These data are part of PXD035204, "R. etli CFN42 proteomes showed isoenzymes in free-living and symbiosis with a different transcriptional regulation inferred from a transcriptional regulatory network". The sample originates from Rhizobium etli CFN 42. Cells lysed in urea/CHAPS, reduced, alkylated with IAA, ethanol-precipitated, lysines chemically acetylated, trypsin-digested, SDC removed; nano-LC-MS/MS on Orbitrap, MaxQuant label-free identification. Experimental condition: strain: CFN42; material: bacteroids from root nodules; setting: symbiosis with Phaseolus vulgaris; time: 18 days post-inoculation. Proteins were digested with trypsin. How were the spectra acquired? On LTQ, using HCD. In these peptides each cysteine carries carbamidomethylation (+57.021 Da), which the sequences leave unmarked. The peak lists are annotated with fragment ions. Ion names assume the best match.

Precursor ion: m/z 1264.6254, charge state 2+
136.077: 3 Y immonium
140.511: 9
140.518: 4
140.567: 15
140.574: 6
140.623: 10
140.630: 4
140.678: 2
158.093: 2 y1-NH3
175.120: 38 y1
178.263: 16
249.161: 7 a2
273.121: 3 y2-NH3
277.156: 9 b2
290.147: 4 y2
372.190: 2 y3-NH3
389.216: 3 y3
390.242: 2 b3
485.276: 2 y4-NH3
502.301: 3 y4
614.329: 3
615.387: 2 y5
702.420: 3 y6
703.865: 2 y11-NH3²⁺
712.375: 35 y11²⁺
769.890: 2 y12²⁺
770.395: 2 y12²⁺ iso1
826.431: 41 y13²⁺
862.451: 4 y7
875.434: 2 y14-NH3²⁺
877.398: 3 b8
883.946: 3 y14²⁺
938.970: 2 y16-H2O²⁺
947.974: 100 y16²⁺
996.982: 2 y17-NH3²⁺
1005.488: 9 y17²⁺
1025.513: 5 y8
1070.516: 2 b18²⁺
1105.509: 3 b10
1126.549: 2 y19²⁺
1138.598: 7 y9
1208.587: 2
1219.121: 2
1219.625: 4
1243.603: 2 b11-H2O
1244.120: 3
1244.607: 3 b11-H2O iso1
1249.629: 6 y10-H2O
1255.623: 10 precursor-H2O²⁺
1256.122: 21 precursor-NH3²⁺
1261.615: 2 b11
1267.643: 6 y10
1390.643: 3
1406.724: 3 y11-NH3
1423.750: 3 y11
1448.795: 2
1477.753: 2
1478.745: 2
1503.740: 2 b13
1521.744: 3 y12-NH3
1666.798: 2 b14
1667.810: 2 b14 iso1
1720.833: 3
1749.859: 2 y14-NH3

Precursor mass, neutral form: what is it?
Neutral mass = 2 × (m/z − 1.00728) = 2527.236 Da.

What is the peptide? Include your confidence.
LYIEDGADIDRELYCSLLVDR (0.99)

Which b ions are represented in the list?
b2, b3, b8, b10, b11, b13, b14 and b18.

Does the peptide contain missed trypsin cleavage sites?
No cut occurred after R11, so the count is 1.